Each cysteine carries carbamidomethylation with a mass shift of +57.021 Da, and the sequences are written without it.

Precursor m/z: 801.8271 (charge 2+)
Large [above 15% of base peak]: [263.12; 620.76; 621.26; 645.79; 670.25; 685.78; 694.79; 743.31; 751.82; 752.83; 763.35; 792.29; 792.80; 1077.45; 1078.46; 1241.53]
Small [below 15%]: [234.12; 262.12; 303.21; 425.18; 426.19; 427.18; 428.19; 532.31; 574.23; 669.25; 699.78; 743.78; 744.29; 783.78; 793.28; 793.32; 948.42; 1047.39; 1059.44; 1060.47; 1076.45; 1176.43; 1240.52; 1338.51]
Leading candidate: DVTEES(+79.97)VTEDDKR (85%)
Elemental formula: C60H100N17O32P | Mass error: -3.8 ppm | Backbone bonds with an ion: 4 of 12 | Protein match: Overexpressed in colon carcinoma 1 protein (OCC1, Q8TAD7) | Protein positions: 23-35 | Residues whose order the peaks leave open: D1-V2, T3-E5, S6-V7, T8-D11, K12-R13
Fragment annotation:
prec-H3PO4^2: 752.83
y11^2: 694.79
y6: 763.35
y11-H3PO4^2: 645.79
y11-H2O^2: 685.78
prec-NH3^2: 793.32
b4-H2O: 427.18
b5: 574.23
y9-H3PO4: 1060.47
y2: 303.21

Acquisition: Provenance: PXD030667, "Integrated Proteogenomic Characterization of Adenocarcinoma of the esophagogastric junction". The sample under study is from Homo sapiens. Proteolytic enzyme: trypsin. Acquisition was done on autoflex.